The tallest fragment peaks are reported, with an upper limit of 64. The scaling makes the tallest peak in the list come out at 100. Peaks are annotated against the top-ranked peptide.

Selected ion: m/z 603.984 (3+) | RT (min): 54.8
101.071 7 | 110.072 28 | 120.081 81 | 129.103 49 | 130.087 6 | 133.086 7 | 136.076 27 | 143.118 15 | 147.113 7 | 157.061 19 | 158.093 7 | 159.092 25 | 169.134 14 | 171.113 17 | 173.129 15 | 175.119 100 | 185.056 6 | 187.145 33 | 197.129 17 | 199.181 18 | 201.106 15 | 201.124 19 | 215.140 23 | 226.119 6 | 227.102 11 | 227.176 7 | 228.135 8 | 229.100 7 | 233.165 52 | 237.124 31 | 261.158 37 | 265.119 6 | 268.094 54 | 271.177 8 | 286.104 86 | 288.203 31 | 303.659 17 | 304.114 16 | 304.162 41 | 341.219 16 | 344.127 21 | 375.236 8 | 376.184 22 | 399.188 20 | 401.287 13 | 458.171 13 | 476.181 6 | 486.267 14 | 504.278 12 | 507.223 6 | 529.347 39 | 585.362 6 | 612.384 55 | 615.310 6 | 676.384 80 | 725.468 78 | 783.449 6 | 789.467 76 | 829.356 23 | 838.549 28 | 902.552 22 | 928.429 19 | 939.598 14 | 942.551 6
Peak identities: [(101.071, "imm(Q)"), (110.072, "imm(H)"), (158.093, "y1-NH3+"), (159.092, "imm(W)"), (175.119, "y1+"), (304.162, "y2+"), (783.449, "b7+"), (829.356, "y6+"), (928.429, "y7+")]
Sequence: KQGLVAWVVSHWDER
P(correct): 90%
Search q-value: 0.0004
From protein: Alpha-(1,3)-fucosyltransferase 4 (FUT4, P22083)
Position in protein: 353-367
Species: Homo sapiens
Neutral mass: 1808.930 Da

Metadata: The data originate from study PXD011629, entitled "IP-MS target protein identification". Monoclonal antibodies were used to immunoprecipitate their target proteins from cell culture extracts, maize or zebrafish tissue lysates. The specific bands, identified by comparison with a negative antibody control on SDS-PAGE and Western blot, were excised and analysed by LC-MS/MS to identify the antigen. Sample details: material: SDS-PAGE gel band of immunoprecipitate; treatment: immunoprecipitation with monoclonal antibody; extract: antibody pull-down, in-gel digest. Peptides were generated by digestion with trypsin. Tandem mass spectra were obtained by HCD.